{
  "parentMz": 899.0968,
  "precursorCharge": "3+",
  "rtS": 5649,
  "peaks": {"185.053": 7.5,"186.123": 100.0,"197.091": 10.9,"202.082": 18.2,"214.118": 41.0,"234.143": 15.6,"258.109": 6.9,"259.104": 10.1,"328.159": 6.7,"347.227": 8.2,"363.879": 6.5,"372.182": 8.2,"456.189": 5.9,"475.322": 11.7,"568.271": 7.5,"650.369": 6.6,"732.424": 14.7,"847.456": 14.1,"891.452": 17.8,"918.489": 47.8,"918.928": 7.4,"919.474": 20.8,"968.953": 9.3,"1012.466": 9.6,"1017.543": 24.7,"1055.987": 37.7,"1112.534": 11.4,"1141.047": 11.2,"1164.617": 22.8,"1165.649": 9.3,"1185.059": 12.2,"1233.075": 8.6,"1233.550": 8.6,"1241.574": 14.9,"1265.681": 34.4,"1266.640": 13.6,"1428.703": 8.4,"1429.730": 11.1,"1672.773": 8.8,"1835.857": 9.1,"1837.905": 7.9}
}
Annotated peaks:
- 186.123: a2
- 918.489: y8
- 214.118: b2
- 1055.987: y18^2
- 1265.681: y11
- 1017.543: y9
- 1164.617: y10
- 202.082: int(NS)
- 234.143: y2
- 1241.574: y22^2
- 732.424: y6
- 847.456: y7
- 475.322: y4
- 1112.534: y19^2
- 1141.047: y20^2
- 197.091: b2-17
- 259.104: int(NSG)
- 1012.466: y17^2
- 968.953: y16^2
- 1835.857: y15
- 1672.773: y14
- 1233.075: y22-17^2
- 1428.703: y12
- 347.227: y3
- 372.182: int(NSGL)
- 568.271: b6-17
- 258.109: int(QE)
- 328.159: b3
Best hit: NVNSGLSSTYDEYTFVADQEKLSK
Confidence: 0.99
Molecular formula: C117H179N29O44 | Calculated mass: 2694.2661 Da | Precursor error: +0.9 ppm | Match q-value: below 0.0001 | Measured neutral mass: 2694.269 Da | Stretches of unproven order: N1-V2, D11-E12, Q19-E20, S23-K24

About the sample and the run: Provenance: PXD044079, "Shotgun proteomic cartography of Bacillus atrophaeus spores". Taxonomy: Bacillus atrophaeus ATCC 9372. Experimental condition: strain: ATCC 9372; material: spores; extract: SDS-PAGE single band, trypsin digest. The proteins were cleaved with trypsin. Acquisition instrument: Q Exactive HF.